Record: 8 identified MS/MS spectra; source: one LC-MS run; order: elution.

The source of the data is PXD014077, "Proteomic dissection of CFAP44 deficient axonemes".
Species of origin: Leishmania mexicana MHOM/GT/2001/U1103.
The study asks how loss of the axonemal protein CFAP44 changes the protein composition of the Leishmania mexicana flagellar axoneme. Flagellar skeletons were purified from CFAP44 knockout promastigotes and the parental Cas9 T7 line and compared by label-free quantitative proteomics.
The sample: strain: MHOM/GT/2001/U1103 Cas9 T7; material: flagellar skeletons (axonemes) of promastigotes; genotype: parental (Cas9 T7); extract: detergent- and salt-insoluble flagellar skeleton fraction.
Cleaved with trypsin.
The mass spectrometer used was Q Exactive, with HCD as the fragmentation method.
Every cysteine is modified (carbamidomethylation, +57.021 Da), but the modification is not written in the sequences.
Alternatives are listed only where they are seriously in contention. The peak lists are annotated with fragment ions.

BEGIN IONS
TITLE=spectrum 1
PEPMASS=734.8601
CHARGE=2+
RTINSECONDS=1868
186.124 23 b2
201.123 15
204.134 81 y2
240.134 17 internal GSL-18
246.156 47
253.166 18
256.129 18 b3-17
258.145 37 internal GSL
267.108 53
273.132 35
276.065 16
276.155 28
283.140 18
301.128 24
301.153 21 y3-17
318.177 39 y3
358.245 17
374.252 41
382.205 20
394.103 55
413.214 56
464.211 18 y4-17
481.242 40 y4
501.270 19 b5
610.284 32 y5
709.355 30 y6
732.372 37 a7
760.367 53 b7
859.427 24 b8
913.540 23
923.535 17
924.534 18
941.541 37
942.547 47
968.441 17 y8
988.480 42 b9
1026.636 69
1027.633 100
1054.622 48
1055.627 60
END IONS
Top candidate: KGSLDCVVEYNGK
Probability correct: 0.99
Precursor error: +2.0 ppm
Protein match: Cilia- and flagella-associated protein 206 (LMXM_36_6030, E9AU38)
Species: Leishmania mexicana

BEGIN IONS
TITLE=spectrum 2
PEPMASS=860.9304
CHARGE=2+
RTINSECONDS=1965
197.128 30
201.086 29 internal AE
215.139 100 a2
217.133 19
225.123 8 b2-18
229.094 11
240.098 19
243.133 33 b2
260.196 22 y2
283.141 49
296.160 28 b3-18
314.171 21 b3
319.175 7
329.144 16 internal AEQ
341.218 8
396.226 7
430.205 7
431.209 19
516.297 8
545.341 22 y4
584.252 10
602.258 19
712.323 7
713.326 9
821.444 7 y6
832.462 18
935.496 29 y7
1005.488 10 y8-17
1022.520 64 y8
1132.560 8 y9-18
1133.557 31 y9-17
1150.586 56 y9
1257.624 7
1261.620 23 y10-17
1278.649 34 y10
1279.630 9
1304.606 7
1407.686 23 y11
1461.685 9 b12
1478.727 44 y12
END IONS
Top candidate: EIAEQQSNFEREIK
Probability correct: 0.99
Precursor error: +2.0 ppm
Protein match: Trypanin-like protein (LMXM_34_1810, E9B658)
Species: Leishmania mexicana

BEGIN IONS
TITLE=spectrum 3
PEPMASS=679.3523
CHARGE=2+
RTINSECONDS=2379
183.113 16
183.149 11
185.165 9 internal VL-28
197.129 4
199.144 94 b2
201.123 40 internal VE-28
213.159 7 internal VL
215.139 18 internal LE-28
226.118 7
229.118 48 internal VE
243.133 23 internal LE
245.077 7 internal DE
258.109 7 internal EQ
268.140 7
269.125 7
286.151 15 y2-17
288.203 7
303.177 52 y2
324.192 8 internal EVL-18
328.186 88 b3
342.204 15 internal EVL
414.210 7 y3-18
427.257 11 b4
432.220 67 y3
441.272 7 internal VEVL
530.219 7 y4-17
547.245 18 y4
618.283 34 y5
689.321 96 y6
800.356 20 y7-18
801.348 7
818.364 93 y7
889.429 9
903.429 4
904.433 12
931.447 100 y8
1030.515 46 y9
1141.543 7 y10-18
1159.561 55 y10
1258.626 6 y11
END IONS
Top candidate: VVEVLEAADEQR
Probability correct: 0.99
Precursor error: +1.1 ppm
Protein match: Uncharacterized protein (LMXM_22_0210, E9AVK4)
Species: Leishmania mexicana

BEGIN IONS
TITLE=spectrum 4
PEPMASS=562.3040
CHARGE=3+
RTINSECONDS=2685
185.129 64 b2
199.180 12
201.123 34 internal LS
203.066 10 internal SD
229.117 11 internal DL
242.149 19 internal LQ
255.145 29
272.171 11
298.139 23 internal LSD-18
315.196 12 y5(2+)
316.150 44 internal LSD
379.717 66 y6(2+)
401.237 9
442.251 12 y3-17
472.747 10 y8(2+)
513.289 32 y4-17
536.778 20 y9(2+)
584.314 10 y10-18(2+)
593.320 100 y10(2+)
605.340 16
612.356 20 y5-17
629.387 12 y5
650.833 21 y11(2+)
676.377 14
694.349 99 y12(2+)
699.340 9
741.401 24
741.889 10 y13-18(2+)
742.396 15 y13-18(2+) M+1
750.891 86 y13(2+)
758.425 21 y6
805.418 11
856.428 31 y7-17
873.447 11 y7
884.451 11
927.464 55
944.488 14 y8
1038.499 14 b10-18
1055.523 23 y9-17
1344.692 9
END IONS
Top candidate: ALLSDLQADEVAQRR
Probability correct: 0.99
Precursor error: -0.1 ppm
Protein match: PDZ domain-containing protein (LMXM_12_1120, E9AP12)
Species: Leishmania mexicana

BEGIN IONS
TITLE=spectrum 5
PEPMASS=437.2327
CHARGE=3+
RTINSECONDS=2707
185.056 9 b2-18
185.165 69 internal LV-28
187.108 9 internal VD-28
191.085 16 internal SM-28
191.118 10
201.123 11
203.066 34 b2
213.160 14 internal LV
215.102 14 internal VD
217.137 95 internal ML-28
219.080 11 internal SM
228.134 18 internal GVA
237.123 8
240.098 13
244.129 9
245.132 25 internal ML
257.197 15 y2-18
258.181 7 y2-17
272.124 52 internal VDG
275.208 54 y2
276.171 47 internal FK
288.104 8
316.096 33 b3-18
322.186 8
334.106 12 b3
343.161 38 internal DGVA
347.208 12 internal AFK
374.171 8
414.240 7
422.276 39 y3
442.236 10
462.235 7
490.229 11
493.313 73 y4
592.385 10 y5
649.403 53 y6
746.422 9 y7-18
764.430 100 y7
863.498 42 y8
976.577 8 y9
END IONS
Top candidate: DSMLVDGVAFKK
Probability correct: 0.99
Precursor error: +1.1 ppm
Protein match: T-complex protein 1 subunit eta (LMXM_34_3860, E9B6R4)
Species: Leishmania mexicana

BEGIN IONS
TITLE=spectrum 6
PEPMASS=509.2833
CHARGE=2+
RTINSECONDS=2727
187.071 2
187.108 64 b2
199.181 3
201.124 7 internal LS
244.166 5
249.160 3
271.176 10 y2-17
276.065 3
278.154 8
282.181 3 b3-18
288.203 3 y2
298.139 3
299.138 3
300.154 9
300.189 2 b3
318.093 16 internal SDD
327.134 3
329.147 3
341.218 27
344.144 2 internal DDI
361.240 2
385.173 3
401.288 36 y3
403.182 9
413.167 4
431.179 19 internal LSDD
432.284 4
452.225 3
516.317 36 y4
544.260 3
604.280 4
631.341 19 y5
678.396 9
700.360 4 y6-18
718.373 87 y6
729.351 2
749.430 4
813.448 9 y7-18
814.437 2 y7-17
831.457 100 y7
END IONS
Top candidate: SVLSDDIIR
Probability correct: 0.99
Precursor error: +1.8 ppm
Protein match: Uncharacterized protein (LMXM_09_1510, E9AN04)
Species: Leishmania mexicana

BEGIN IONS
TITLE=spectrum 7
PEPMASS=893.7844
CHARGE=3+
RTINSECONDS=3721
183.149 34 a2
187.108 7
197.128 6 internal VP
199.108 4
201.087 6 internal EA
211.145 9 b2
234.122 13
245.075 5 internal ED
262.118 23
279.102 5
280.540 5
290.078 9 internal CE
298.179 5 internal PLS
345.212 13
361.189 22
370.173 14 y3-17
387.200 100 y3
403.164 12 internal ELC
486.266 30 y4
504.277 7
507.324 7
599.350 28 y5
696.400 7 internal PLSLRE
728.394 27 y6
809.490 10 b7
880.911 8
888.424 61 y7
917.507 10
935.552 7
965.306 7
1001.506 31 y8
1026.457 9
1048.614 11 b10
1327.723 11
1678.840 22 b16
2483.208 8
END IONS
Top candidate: LPLSLREPAAGEDEAELCELVPDR
Probability correct: 0.90
Precursor error: +3.4 ppm
Protein match: Uncharacterized protein (LMXM_27_1950, E9AZ99)
Species: Leishmania mexicana

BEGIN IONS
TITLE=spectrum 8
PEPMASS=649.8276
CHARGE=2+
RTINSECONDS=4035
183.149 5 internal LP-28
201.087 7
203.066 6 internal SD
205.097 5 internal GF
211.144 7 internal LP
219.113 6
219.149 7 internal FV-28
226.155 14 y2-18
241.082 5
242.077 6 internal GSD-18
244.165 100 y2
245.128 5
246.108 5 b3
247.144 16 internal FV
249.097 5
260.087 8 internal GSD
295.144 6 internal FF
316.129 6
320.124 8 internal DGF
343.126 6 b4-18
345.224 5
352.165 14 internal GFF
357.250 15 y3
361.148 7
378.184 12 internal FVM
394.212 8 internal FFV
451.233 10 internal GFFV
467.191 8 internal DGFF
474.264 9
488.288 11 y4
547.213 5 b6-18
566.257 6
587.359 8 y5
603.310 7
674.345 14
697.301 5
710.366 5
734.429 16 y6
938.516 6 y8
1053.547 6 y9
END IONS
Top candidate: TGSDGFFVMLPK
Probability correct: 0.99
Precursor error: +2.3 ppm
Protein match: Uncharacterized protein (LMXM_25_2090, E9AXU1)
Species: Leishmania mexicana